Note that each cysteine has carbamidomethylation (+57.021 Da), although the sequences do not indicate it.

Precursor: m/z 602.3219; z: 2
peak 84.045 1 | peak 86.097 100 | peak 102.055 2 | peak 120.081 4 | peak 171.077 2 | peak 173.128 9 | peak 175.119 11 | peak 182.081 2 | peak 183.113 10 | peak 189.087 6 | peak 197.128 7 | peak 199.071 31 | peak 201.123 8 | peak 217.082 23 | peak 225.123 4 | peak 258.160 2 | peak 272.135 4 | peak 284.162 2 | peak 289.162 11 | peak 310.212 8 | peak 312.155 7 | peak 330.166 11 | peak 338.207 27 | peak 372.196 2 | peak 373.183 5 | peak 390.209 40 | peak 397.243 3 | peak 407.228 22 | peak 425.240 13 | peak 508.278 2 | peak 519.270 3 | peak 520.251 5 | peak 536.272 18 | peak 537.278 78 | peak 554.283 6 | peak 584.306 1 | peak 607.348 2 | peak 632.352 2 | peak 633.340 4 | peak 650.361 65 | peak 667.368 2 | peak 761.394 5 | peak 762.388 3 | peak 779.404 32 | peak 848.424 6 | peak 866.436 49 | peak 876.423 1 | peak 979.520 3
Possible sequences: {"(-17.03)-QLLSELFTNR": 0.80, "(-17.03)-QLISELFTNR": 0.20}
The sequence fits with Ile and with Leu.
Identified fragments (best match):
86.097	imm. L/I
537.278	y(4)
650.361	y(5)
866.436	y(7)
390.209	y(3)
779.404	y(6)
199.071	int(SE-18)
338.207	b(3)
217.082	int(SE)
407.228	b(4)-18
536.272	b(5)-18
425.240	b(4)
289.162	y(2)
330.166	int(LSE)
175.119	y(1)
183.113	int(LS-18)
173.128	int(LS-28)
310.212	a(3)
201.123	int(LS)
312.155	int(LSE-18)
197.128	a(2)
189.087	int(SE-28)
554.283	b(5)
848.424	y(7)-18
761.394	y(6)-18
520.251	y(4)-17
373.183	y(3)-17
120.081	imm. F
225.123	b(2)
272.135	y(2)-17
633.340	y(5)-17
397.243	a(4)
519.270	y(4)-18
979.520	y(8)
632.352	y(5)-18
102.055	imm. E
372.196	y(3)-18
667.368	b(6)
84.045	a(1)

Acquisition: The sample originates from Homo sapiens. Fragmentation type: HCD.